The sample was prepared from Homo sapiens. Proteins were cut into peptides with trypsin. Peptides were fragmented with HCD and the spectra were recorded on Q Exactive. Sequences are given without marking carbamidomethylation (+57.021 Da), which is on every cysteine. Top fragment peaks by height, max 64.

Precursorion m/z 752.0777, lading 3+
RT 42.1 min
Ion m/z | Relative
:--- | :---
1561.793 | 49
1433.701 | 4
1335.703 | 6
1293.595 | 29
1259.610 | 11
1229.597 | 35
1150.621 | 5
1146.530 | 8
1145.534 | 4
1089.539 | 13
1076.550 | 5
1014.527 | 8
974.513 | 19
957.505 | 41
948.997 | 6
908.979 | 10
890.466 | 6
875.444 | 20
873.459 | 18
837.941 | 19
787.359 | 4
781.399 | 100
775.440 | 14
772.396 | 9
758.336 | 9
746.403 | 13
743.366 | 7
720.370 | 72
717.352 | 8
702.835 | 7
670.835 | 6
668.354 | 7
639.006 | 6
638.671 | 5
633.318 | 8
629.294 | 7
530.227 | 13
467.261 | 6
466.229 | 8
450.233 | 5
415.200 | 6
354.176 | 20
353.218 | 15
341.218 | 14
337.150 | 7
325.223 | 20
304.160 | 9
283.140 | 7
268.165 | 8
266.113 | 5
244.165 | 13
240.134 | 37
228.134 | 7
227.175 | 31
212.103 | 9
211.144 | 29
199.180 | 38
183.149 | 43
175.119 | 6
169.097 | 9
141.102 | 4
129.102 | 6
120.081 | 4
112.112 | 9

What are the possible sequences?
* ILNPAAIPEGQFIDSRKGAEK	high

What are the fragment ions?
120.081  immonium F
129.102  y1-H2O
141.102  internal PA-CO
169.097  internal PA
183.149  internal IP-CO
199.180  a2
211.144  internal IP
212.103  internal NP
227.175  b2
228.134  internal LN
240.134  internal PAA
283.140  internal NPA
341.218  b3
353.218  internal PAAI
354.176  internal NPAA
638.671  y18^3
639.006  y18^3 M+1
668.354  y12^2
746.403  p-NH3^3
772.396  y14-H2O^2
775.440  y7
781.399  y14^2
837.941  y15^2
873.459  y16^2
890.466  y8
908.979  y17^2
948.997  y18-NH3^2
957.505  y18^2
1014.527  y19^2
1150.621  y10
1335.703  y12
1561.793  y14